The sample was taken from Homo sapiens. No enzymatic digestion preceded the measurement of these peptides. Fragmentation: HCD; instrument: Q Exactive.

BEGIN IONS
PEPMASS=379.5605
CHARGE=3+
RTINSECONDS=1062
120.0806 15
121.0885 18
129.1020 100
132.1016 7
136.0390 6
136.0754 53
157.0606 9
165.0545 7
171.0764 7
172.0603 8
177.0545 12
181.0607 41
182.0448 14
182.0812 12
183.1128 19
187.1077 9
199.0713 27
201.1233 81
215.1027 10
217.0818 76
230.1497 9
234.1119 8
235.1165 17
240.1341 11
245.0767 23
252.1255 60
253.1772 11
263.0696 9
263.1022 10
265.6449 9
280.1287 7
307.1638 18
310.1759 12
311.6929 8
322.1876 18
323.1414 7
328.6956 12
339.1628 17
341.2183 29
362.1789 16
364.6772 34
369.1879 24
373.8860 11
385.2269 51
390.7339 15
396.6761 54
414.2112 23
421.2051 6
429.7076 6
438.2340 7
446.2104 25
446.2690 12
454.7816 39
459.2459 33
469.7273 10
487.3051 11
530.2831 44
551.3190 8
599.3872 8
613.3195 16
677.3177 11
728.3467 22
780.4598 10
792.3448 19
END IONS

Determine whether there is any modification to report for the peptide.
No, nothing to report.

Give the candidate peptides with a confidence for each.
DLKTKIQKY, 0.99

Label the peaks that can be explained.
136.0754 imm(Y), 182.0812 y1, 201.1233 a2, 310.1759 y2, 341.2183 b6-H2O^2, 373.8860 prec-NH3^3, 390.7339 y6^2, 421.2051 y3-NH3, 438.2340 y3, 446.2690 y7-NH3^2, 454.7816 y7^2, 551.3190 y4, 780.4598 y6
Looks chimeric with: DEVDM[Oxidation]AHRF, charge 3, m/z 379.17; its peaks: 245.0767 b2, 322.1876 y2, 459.2459 y3, 530.2831 y4, 677.3177 y5, 792.3448 y6